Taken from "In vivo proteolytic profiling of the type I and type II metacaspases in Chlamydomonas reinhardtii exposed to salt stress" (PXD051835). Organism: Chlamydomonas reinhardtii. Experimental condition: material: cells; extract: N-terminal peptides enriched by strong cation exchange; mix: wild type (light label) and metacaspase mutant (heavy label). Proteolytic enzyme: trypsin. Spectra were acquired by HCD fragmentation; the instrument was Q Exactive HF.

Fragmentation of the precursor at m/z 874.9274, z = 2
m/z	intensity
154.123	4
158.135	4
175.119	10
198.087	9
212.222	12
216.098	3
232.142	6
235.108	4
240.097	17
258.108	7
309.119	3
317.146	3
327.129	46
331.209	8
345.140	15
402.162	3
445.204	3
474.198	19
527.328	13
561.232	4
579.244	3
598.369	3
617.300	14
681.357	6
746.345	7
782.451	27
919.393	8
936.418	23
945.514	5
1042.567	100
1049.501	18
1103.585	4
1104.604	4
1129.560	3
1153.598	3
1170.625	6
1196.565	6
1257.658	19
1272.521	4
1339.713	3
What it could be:
1. [Acetyl]-SQSFSQPYPSAPAALR - confident, 99%
PTMs: acetylation on the N-terminus | Formula: C78H117N21O25 | Theoretical neutral mass: 1747.8529 Da | Precursor mass error: -7.3 ppm | Backbone bonds with an ion: 10 of 15 | Precursor neutral mass: 1747.840 Da | Order not shown by the fragments: S1-Q2, P9-S10, P12-L15
Peak identities: 175.119 = y1 | 198.087 = internal QS-H2O | 216.098 = internal QS | 235.108 = internal SF | 240.097 = b2-H2O | 258.108 = b2 | 317.146 = a3 | 327.129 = b3-H2O | 345.140 = b3 | 474.198 = b4-H2O | 527.328 = y5 | 561.232 = b5-H2O | 579.244 = b5 | 598.369 = y6 | 782.451 = y8 | 945.514 = y9 | 1042.567 = y10 | 1153.598 = y11-NH3 | 1170.625 = y11 | 1257.658 = y12